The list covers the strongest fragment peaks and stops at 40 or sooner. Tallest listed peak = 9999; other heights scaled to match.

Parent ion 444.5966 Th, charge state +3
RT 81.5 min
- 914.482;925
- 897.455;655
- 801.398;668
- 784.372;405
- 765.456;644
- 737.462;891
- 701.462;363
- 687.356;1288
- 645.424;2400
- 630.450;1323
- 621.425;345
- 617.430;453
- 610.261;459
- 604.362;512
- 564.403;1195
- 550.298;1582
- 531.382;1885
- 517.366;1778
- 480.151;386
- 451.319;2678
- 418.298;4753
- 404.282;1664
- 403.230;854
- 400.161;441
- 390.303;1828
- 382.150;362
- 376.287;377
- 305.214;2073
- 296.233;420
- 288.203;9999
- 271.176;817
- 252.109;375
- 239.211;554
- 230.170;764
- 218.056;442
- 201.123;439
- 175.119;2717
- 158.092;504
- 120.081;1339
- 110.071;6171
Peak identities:
- imm H, 110.07
- imm F, 120.08
- y1-NH3, 158.09
- y1, 175.12
- int. NH, 252.11
- y2-NH3, 271.18
- y2, 288.20
- cleaved tag, 305.21
- a1, 390.30
- int. HFD, 400.16
- y3, 403.23
- b1, 418.30
- b2, 531.38
- y4, 550.30
- a3, 617.43
- b3, 645.42
- y5, 687.36
- b4-NH3, 765.46
- y6-NH3, 784.37
- y6, 801.40
- y7-NH3, 897.46
- y7, 914.48
Candidate peptides:
* [+304.2071]-ILNHFDIR	99%
Modified residues: a TMTpro tag on the N-terminus
Chemical formula: C55[13C]7H99N15[15N]2O15
Theoretical neutral mass: 1330.7682 Da
Share of listed intensity explained: 74%
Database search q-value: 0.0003
From protein: Small subunit processome component 20 homolog (Utp20, Q5XG71)
Location: 652-659
Measured neutral mass: 1330.768 Da
Stretches of unproven order: none

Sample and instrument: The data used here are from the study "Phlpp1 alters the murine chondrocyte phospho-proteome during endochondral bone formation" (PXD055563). The specimen is from Mus musculus. Experimental condition: material: chondrocytes; extract: total protein (unenriched); fraction: 02. Protease: trypsin. MS used: Orbitrap Fusion Lumos.